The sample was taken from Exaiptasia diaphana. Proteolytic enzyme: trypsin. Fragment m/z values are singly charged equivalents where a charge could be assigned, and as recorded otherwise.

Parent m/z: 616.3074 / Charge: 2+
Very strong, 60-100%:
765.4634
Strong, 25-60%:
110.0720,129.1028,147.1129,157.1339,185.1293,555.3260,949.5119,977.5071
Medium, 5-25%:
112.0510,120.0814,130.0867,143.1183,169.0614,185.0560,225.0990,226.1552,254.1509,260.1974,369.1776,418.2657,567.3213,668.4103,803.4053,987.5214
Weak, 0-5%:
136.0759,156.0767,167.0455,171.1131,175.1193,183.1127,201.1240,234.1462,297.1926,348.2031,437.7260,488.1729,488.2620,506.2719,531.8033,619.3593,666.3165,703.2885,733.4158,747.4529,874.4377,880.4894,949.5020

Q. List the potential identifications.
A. ALS[Phospho]DPLHSALK
Assignment confidence: 99%
Other contenders: none

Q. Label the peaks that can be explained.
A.
  147.1129 y1
  260.1974 y2
  418.2657 y4
  555.3260 y5
  668.4103 y6
  765.4634 y7
  880.4894 y8
  185.1293 b2
  129.1028 y1-H2O
  130.0867 y1-NH3
  747.4529 y7-H2O
  949.5119 y9-H3PO4
  531.8033 y10-H3PO4²⁺
  254.1509 b3-H3PO4
  369.1776 b4-H3PO4
  803.4053 b8-H3PO4
  874.4377 b9-H3PO4
  437.7260 b9-H3PO4²⁺
  987.5214 b10-H3PO4
  157.1339 a2
  567.3213 precursor-H3PO4²⁺
  225.0990 internal HS
  348.2031 internal PLH
  506.2719 internal PLHSA
  619.3593 internal PLHSAL
  110.0720 Imm-H

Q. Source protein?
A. BTB domain-containing protein (A0A913XP62), residues 47 to 57.